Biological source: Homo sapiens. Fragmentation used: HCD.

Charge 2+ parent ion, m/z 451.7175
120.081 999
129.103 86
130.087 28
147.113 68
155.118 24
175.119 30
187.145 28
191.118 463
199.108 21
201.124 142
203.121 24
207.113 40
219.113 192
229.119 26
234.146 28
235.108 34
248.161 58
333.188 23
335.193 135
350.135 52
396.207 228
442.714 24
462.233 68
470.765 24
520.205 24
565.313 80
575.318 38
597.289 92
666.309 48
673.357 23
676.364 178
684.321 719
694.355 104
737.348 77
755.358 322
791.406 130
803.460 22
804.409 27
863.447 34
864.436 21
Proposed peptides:
  FASFDSTK, near certain, 99%
Calculated mass: 901.4181 Da | Explained intensity: 72% | Bond coverage: 6 of 7 | Protein's organism: Homo sapiens | Measured neutral mass: 901.420 Da | Order not shown by the fragments: F4-D5
Fragment matches: 120.08 F immonium, 684.32 y6, 191.12 a2, 755.36 y7, 219.11 b2, 335.19 y3, 597.29 y5, 129.10 y1-H2O, 737.35 y7-H2O, 147.11 y1, 248.16 y2, 350.14 int(SFD), 666.31 y6-H2O, 207.11 int(SF-CO), 235.11 int(SF), 130.09 y1-NH3, 442.71 p-H2O++